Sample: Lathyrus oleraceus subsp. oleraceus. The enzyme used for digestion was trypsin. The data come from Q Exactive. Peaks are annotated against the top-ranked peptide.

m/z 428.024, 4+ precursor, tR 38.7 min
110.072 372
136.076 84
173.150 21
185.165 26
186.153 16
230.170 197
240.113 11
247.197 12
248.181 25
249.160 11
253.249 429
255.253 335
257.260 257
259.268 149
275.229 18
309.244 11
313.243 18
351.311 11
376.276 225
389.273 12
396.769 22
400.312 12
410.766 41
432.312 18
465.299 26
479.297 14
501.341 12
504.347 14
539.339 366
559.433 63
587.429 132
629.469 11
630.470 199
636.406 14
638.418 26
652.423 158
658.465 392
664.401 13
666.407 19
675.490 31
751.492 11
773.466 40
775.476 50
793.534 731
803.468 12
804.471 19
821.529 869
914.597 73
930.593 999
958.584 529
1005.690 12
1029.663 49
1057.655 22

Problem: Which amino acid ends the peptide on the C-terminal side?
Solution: Residue: lysine (K).

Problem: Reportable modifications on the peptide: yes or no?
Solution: Yes, list a TMT 6/10/11-plex tag on the N-terminus, a TMT 6/10/11-plex tag on K1 and a TMT 6/10/11-plex tag on K8.

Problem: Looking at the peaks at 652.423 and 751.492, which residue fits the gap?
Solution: The residue matching the gap of 99.069 is valine (V), residue mass 99.068.

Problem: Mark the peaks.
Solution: y1 376.276, y2 539.339, y3 652.423, y4 751.492, b1 587.429, b2 658.465, b3 821.529, b4 958.584, b5 1057.655, a1 559.433, a2 630.470, a3 793.534, a4 930.593, a5 1029.663, Imm-H 110.072, Imm-Y 136.076, cleaved tag 230.170

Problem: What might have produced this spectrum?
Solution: (tmt)-K(tmt)AYHVLYK(tmt)
Conf.: firm
Other candidates: none found

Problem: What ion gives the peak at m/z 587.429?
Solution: m/z 587.429 is labelled b1, which refers to the first residue (K), charge 1+.

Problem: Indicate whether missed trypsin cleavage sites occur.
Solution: Yes, 1: after K1.

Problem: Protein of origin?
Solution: Annexin (KIW84_022274, A0A9D4YC37, Pisum sativum), residues 123 to 130.

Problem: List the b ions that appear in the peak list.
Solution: b1, b2, b3, b4 and b5.